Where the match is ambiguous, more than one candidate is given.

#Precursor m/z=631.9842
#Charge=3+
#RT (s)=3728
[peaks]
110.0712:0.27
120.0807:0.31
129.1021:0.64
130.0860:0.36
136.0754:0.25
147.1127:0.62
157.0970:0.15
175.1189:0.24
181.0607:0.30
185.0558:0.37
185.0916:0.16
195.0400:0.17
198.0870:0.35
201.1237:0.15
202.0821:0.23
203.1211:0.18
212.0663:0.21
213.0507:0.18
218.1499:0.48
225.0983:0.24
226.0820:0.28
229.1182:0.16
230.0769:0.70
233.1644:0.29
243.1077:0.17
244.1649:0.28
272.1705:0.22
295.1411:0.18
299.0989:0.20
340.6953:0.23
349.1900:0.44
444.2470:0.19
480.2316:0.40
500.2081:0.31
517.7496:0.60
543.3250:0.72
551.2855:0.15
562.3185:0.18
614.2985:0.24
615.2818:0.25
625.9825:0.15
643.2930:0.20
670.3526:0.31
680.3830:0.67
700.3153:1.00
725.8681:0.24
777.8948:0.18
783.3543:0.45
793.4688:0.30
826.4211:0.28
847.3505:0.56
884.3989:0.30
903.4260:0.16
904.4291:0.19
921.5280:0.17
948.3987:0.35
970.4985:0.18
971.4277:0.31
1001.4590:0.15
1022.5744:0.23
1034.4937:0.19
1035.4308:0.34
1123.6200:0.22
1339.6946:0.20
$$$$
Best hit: QNPSQSETTQLHGTLPR (90%) / QNPSQSETTQLHGTIPR (10%)
PTMs: none; Formula: C78H128N26O29; Mass error: -1.7 ppm; Bond coverage: 11 of 16; Neutral mass: 1892.931 Da; Order taken from the database: Q1-N2, S4-Q5, S6-E7, G13-L15
Annotated peaks under the best match:
175.1189  y1
272.1705  y2
543.3250  y5
680.3830  y6
340.6953  y6 2+
793.4688  y7
921.5280  y8
1022.5744  y9
1123.6200  y10
562.3185  y10 2+
1339.6946  y12
670.3526  y12 2+
777.8948  y14 2+
826.4211  y15 2+
551.2855  y15 3+
243.1077  b2
725.8681  y13-NH3 2+
225.0983  b2-H2O
226.0820  b2-NH3
625.9825  precursor-H2O 3+
444.2470  TTQL internal
110.0712  H immonium

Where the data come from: In terms of species, the sample is from Mus musculus. The proteins were cleaved with trypsin. Instrument: Orbitrap Exploris 480 (fragmentation by HCD).